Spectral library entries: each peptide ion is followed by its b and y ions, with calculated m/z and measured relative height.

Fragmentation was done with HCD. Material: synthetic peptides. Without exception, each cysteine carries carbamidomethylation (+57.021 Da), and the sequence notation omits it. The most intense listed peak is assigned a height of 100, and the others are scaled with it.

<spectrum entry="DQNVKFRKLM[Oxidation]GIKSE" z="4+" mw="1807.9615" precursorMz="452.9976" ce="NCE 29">
<MZ>148.060 235.092 244.093 358.136 363.187 408.897 444.738 445.240 451.595 484.618 522.633 525.633 533.293 539.308 554.643 565.327 612.842 676.890 723.898</MZ>
<int>12 11 14 3 5 9 31 3 12 16 100 3 6 3 6 9 8 11 3</int>
<ann>"y1" "y2" "b2" "b3" "y3" "y10+++" "b7++" "b11+++" "y11+++" "y12+++" "y13+++" "b13+++" "y5" "y9++" "b14+++" "b9++" "y10++" "y11++" "b12++"</ann>
</spectrum>

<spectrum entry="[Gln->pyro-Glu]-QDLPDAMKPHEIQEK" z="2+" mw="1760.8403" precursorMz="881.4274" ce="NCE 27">
<MZ>147.113 276.155 404.214 437.203 504.777 517.298 552.230 605.816 623.267 646.341 679.824 711.856 743.853 754.308 768.398 783.400 808.375 880.452 1008.547 1116.514 1139.588 1210.625 1245.557 1325.652 1358.641 1422.705 1486.699</MZ>
<int>6 11 14 3 3 18 35 36 55 11 7 77 12 4 41 7 26 100 26 6 12 7 12 4 15 5 8</int>
<ann>"y1" "y2" "y3" "b4" "y8++" "y4" "b5" "y10++" "b6" "y5" "b12++" "y12++" "b13++" "b7" "y13++" "y6" "b14++" "y7" "y8" "b10" "y9" "y10" "b11" "y11" "b12" "y12" "b13"</ann>
</spectrum>

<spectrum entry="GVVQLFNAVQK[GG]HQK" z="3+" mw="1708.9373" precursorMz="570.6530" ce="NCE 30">
<MZ>147.113 157.097 256.166 275.171 384.224 391.717 412.230 441.251 476.770 497.308 533.791 607.325 654.368 663.867 727.897 777.431 782.427 881.495 952.532 1066.575 1213.644 1326.728</MZ>
<int>4 28 14 7 4 2 12 3 9 2 24 67 12 100 48 48 22 13 9 12 8 4</int>
<ann>"y1" "b2" "b3" "y2" "b4" "y5++" "y3" "y6++" "y7++" "b5" "y8++" "y9++" "y4" "y10++" "y11++" "y12++" "y5" "y6" "y7" "y8" "y9" "y10"</ann>
</spectrum>